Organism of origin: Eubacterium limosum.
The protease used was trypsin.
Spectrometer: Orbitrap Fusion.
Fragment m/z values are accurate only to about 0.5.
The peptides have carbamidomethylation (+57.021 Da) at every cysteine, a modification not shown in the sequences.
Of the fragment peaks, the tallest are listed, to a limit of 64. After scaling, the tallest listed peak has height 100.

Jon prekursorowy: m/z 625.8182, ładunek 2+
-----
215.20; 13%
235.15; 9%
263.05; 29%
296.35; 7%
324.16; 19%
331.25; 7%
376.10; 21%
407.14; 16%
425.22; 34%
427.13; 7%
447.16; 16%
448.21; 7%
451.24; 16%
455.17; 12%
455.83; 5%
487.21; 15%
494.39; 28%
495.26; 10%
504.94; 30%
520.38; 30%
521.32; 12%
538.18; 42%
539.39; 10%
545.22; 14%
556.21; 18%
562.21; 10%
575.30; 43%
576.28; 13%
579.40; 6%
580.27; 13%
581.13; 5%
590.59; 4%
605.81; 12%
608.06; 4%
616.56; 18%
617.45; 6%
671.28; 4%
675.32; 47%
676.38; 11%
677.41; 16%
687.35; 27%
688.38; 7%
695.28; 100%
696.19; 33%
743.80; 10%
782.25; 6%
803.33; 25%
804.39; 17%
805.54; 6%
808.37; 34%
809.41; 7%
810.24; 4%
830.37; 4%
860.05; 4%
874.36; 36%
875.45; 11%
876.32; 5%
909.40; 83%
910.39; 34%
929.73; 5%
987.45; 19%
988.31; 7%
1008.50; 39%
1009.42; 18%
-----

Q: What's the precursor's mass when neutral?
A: Applying (m/z − 1.00728) × 2 yields 1249.622 Da.

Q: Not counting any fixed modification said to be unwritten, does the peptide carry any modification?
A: No, there is none to report.

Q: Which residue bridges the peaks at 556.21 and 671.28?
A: It works out to 115.07, which fits aspartate (D) (residue mass 115.03).

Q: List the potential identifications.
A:
1) EIVTLDEFER, probability 0.99

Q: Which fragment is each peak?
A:
695.28,y5
909.40,y7
1008.50,y8
425.22,b4-H2O
808.37,y6
910.39,y7 13C
696.19,y5 13C
504.94,y8²⁺
324.16,b3-H2O
556.21,b5
1009.42,y8 13C
451.24,y3
215.20,a2
580.27,y4
455.17,y7²⁺
562.21,y4-H2O
809.41,y6 13C
782.25,b7-H2O
581.13,y4 13C
671.28,b6

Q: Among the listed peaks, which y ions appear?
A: y3, y4, y5, y6, y7 and y8.

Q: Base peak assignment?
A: Identity of m/z 695.28: y5 - the last 5 residues (DEFER), charge 1+.

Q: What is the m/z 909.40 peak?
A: That peak, m/z 909.40, is y7: the last 7 residues (TLDEFER), charge 1+.

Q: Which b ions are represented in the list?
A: b5 and b6.